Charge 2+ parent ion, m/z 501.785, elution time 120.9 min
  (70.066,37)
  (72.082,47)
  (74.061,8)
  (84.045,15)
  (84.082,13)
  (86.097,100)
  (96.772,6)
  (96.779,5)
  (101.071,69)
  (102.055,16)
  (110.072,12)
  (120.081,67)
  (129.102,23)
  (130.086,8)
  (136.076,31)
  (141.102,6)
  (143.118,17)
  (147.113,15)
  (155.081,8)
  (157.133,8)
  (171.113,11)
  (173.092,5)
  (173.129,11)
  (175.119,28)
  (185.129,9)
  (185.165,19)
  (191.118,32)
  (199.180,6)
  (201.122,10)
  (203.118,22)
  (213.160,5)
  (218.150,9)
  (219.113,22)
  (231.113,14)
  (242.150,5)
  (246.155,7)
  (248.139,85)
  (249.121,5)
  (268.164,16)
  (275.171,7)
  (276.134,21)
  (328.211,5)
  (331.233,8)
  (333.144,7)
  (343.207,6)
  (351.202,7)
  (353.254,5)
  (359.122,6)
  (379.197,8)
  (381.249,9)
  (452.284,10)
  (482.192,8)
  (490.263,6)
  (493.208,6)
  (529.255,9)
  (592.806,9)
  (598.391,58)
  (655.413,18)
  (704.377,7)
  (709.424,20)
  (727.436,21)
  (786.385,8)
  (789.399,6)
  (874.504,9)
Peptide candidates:
* (+57.02)-AFEPGLLAK [0.85]
* something unlisted [0.15]
Modified residues: carbamidomethylation on the N-terminus; Elemental formula: C47H75N11O13; Explained intensity: 62%; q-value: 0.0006; Precursor neutral mass: 1001.555 Da; Residues whose order the peaks leave open: P4-L6
Peaks accounted for: 70.066: imm. P, 84.045: imm. E-H2O, 84.082: imm. K-NH3, 86.097: imm. L/I, 101.071: a1, 102.055: imm. E, 120.081: imm. F, 129.102: y1-H2O, 130.086: y1-NH3, 143.118: GL-CO internal, 147.113: y1, 155.081: PG internal, 157.133: LA-CO internal, 171.113: GL internal, 185.129: LA internal, 201.122: y2-NH3, 218.150: y2, 248.139: a2, 268.164: PGL internal, 276.134: b2, 331.233: y3, 381.249: PGLL internal, 452.284: PGLLA internal, 598.391: y6, 709.424: y7-H2O, 727.436: y7, 874.504: y8

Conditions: The sample: organism: Synechococcus; treatment: cyanophage infection. Digestion of the proteins employed trypsin. Setup: Q Exactive, HCD.